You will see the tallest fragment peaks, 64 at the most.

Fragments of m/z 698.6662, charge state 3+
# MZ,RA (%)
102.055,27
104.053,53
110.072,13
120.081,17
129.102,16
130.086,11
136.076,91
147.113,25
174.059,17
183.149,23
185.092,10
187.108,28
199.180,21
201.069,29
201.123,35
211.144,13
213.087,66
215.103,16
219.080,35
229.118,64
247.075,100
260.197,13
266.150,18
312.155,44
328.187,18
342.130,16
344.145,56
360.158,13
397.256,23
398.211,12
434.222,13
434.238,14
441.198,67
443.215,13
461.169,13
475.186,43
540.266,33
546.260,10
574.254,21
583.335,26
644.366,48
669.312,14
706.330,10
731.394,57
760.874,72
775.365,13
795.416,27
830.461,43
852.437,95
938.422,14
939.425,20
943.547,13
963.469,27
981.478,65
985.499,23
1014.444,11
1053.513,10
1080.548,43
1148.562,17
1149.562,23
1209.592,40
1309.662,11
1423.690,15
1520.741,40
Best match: MDIDVPDVEVQ(deam)GPDWHLK
ID confidence: 99%
Alternatives: -
Theoretical neutral mass: 2092.9776 Da
Explained intensity: 70%
Bond coverage: 14 of 17
Protein: Neuroblast differentiation-associated protein AHNAK (AHNAK, Q09666)
Taxon: Homo sapiens
Observed mass: 2092.977 Da
Fragment ions: 247.075 -> b2 | 852.437 -> y7 | 760.874 -> y13²⁺ | 441.198 -> int(PDVE) | 213.087 -> int(PD) | 981.478 -> y8 | 229.118 -> int(DI) | 344.145 -> int(DID) | 104.053 -> immonium M | 312.155 -> int(DVP) | 1080.548 -> y9 | 475.186 -> b4 | 1209.592 -> y10 | 1520.741 -> y13 | 201.123 -> int(DI-CO) | 219.080 -> a2 | 540.266 -> int(PDVEV) | 187.108 -> int(DV-CO) | 795.416 -> y6 | 102.055 -> immonium E | 963.469 -> y8-H2O | 583.335 -> y4 | 147.113 -> y1 | 397.256 -> y3 | 574.254 -> b5 | 328.187 -> int(IDV) | 215.103 -> int(DV) | 129.102 -> y1-H2O | 1423.690 -> y12 | 669.312 -> int(PDVEVQ(deam)) | 260.197 -> y2 | 360.158 -> b3 | 443.215 -> int(DIDV) | 110.072 -> immonium H | 398.211 -> y6²⁺ | 130.086 -> y1-NH3 | 1014.444 -> b9 | 185.092 -> int(PD-CO) | 546.260 -> a5
Probable co-eluting peptide: PLPPAPAPDEYLVSPITGEK (3+), giving 211.144 -> b2 | 434.222 -> y4 | 644.366 -> y6 | 731.394 -> y7 | 830.461 -> y8 | 943.547 -> y9 | 985.499 -> b10 | 1148.562 -> b11

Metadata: Source organism: Homo sapiens. The sample: material: saliva; clinical group: healthy; fraction: 8. The protease used was trypsin. Spectra were acquired by HCD fragmentation.